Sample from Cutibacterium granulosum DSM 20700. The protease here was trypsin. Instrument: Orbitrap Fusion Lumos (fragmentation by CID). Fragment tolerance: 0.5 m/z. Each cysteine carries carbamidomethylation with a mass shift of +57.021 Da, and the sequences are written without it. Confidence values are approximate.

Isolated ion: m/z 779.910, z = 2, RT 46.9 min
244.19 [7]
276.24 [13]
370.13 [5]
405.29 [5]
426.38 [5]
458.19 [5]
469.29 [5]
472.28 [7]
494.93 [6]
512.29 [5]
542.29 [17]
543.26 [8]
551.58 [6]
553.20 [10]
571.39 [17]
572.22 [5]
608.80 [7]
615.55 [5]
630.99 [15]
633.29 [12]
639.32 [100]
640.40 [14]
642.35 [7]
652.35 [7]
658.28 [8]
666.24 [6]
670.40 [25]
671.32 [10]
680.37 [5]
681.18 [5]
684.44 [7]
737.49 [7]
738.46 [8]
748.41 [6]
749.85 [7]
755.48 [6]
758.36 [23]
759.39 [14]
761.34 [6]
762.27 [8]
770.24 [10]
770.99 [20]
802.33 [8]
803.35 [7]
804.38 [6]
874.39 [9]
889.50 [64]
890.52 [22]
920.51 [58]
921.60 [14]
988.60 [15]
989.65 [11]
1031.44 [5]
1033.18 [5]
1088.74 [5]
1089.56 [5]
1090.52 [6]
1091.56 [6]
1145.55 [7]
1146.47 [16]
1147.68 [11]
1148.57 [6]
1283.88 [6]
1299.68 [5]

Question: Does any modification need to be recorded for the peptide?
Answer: No modifications to list.

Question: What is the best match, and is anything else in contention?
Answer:
* GWVDLVIHPHETR: very high, 99%

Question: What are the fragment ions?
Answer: 276.24 y2 +TR; 405.29 y3 +E; 542.29 y4 +H; 639.32 y5 +P; 889.50 y7 +IH; 988.60 y8 +V; 494.93 y8^2+; 244.19 b2 +GW; 458.19 b4 +VD; 571.39 b5 +L; 670.40 b6 +V; 920.51 b8 +IH; 758.36 y6-H2O; 553.20 b5-H2O; 652.35 b6-H2O; 755.48 a7; 770.99 prec-H2O^2+; 572.22 b5 13C; 640.40 y5 13C; 671.32 b6 13C; 890.52 y7 13C; 921.60 b8 13C; 989.65 y8 13C